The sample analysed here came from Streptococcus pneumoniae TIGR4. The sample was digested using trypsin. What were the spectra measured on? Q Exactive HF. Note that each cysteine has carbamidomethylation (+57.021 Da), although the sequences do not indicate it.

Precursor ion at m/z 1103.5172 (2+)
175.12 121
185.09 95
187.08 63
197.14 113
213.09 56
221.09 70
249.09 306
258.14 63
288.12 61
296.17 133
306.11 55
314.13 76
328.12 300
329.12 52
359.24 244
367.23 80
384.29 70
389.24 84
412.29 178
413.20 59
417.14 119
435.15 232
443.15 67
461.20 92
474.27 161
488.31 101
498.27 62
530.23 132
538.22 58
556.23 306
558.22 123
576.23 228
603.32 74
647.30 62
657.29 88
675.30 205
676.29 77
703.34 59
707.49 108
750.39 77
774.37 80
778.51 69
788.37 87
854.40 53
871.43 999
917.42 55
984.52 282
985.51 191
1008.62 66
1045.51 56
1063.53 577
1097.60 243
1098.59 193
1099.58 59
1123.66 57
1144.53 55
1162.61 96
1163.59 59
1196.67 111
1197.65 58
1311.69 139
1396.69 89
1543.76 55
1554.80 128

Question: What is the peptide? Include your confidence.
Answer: M[Oxidation]TGEIDFSFVPSEFDVIEK
Match probability: 0.99

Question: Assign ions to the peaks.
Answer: b2-CH4SO at 185.09; a2 at 221.09; b2 at 249.09; y2-H2O at 258.14; internal TGE at 288.12; b3 at 306.11; internal PSE at 314.13; y3 at 389.24; b4-H2O at 417.14; b4 at 435.15; internal PSEF at 461.20; y4 at 488.31; b5-H2O at 530.23; internal PSEFD at 576.23; internal PSEFDV at 675.30; y9-H2O at 1045.51; y9 at 1063.53; y12 at 1396.69; y13 at 1543.76
Probable co-eluting peptide: KLGIPVVAMVDTNTDPDDIDVIIPANDDAIR [z=3] - y1 at 175.12; y3 at 359.24; b4 at 412.29; y4 at 474.27; y6 at 703.34; y7 at 774.37; y8 at 871.43; y9 at 984.52; b10 at 1008.62; y10 at 1097.60; y12 at 1311.69